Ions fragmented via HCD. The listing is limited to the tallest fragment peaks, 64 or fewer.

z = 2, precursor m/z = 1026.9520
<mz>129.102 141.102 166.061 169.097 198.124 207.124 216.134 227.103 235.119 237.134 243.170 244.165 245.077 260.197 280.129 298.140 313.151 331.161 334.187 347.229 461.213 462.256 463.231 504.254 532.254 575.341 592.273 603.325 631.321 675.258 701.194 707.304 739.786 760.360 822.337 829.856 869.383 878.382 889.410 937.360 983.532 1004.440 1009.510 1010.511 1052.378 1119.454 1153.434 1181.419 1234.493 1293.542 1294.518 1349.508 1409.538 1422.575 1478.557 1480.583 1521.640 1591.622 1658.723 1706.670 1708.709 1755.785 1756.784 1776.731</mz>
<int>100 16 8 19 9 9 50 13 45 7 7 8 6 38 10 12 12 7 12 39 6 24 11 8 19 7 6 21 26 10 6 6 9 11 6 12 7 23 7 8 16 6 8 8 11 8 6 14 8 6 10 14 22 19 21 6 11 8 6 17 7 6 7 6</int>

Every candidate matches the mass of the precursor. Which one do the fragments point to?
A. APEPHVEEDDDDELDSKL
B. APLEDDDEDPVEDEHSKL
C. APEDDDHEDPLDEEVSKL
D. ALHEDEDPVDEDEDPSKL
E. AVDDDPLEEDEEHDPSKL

Final answer: A, APEPHVEEDDDDELDSKL.

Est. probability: 0.99
Annotation: 216.134 = internal-SK; 235.119 = internal-PH; 347.229 = y3; 260.197 = y2; 631.321 = b6; 462.256 = y4; 878.382 = y15^2; 603.325 = a6; 1478.557 = b13; 1422.575 = y12; 169.097 = b2; 532.254 = b5; 1706.670 = b15; 141.102 = a2; 1349.508 = b12; 227.103 = internal-PE; 313.151 = internal-DSK-H2O; 829.856 = y14^2; 298.140 = b3; 334.187 = internal-PHV; 463.231 = internal-EPHV; 1521.640 = y13; 760.360 = b7; 675.258 = b12^2; 280.129 = b3-H2O; 198.124 = internal-SK-H2O; 739.786 = b13^2; 207.124 = internal-PH-CO; 1119.454 = b10; 1591.622 = b14; 504.254 = a5; 1234.493 = b11; 1756.784 = y15+i; 889.410 = b8; 237.134 = internal-HV; 869.383 = y15-H2O^2; 331.161 = internal-DSK; 243.170 = y2-NH3; 575.341 = y5; 1004.440 = b9; 707.304 = internal-PHVEED; 1658.723 = y14; 245.077 = internal-ED; 1293.542 = y11; 1755.785 = y15; 592.273 = internal-PHVEE; 461.213 = internal-PEPH